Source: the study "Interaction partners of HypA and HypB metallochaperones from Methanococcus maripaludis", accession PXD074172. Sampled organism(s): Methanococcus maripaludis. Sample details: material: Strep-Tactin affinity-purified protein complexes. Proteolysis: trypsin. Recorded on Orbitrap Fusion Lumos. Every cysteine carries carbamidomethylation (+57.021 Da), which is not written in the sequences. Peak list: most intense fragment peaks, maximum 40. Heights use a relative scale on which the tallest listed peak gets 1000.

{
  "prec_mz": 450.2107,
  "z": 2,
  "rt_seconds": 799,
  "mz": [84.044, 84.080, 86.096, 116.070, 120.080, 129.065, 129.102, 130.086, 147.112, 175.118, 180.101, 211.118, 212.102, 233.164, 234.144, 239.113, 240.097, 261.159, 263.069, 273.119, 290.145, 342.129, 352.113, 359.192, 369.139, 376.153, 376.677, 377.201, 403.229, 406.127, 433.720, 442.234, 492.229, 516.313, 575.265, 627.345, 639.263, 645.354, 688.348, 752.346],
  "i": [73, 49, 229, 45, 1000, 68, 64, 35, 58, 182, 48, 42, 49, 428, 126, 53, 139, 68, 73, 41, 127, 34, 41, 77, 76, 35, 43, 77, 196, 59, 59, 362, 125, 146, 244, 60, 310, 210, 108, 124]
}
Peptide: FLM(+15.99)DE(+14.02)SK
Match confidence: strong, 90%
Modified residues: oxidation on M3 and methylation on E5 | Molecular formula: C39H62N8O14S | Monoisotopic mass: 898.4106 Da | Intensity explained: 62% | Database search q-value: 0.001 | Precursor neutral mass: 898.407 Da | Order not shown by the fragments: none
Ion assignments: 84.08 -> K-NH3 immonium; 86.10 -> L/I immonium; 120.08 -> F immonium; 129.10 -> y(1)-H2O; 130.09 -> y(1)-NH3; 147.11 -> y(1); 233.16 -> a(2); 234.14 -> y(2); 261.16 -> b(2); 263.07 -> internal M(+15.99)D; 359.19 -> y(3)-H2O; 376.15 -> internal LM(+15.99)D; 376.68 -> y(6)++; 377.20 -> y(3); 406.13 -> internal M(+15.99)DE(+14.02); 492.23 -> y(4); 575.27 -> y(5)-CH4SO; 639.26 -> y(5); 688.35 -> y(6)-CH4SO; 752.35 -> y(6)